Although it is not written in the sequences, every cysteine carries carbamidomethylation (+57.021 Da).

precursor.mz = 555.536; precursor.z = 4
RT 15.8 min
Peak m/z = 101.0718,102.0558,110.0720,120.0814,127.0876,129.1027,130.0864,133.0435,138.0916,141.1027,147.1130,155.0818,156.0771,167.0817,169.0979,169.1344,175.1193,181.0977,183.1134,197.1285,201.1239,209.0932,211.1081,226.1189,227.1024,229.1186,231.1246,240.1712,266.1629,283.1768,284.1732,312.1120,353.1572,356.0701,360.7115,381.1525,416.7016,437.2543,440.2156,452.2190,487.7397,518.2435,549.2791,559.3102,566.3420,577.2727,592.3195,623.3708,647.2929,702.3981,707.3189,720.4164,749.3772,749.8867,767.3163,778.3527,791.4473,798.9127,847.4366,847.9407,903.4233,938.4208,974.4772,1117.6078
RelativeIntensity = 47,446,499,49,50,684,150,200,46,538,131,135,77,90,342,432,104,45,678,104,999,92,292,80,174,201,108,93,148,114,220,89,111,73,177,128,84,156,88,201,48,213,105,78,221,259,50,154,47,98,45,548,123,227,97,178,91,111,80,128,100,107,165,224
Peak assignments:
* 147.1130 = y1 +K
* 284.1732 = y2 +H
* 138.0916 = y3(3+) +K
* 566.3420 = y5 +PG
* 623.3708 = y6 +G
* 720.4164 = y7 +P
* 360.7115 = y7(2+)
* 791.4473 = y8 +A
* 1117.6078 = y12
* 559.3102 = y12(2+)
* 749.3772 = y16(2+)
* 798.9127 = y17(2+) +V
* 847.4366 = y18(2+) +P
* 229.1186 = b2 +EV
* 129.1027 = y1-H2O
* 130.0864 = y1-NH3
* 266.1629 = y2-H2O
* 211.1081 = b2-H2O
* 102.0558 = a1
* 201.1239 = a2
* 127.0876 = int. PG-CO
* 141.1027 = int. PA-CO
* 155.0818 = int. PG
* 169.0979 = int. PA
* 169.1344 = int. PV-CO
* 197.1285 = int. PV
* 209.0932 = int. EP-H2O
* 226.1189 = int. APG
* 227.1024 = int. EP
* 283.1768 = int. PGK
* 381.1525 = int. GGEH
* 437.2543 = int. PGPGK
* 440.2156 = int. PVGGE
* 577.2727 = int. PVGGEH
* 110.0720 = immonium H
* 847.9407 = y18(2+)+i
First choice: EVEPAPVGGEHPSAAAPGPGKHK
Conf.: 0.99
Mods: none
Calculated monoisotopic mass: 2218.1131 Da
Bond coverage: 12 of 22
Protein: Pseudouridylate synthase RPUSD2 (RPUSD2, Q8IZ73)
Location: 78-100
Measured neutral mass: 2218.115 Da
Stretches of unproven order: E1-V2, E3-A5, G8-H11, P12-A15, P19-G20

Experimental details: This one is from Homo sapiens. Peptides were generated by digestion with trypsin. Fragmentation type: HCD.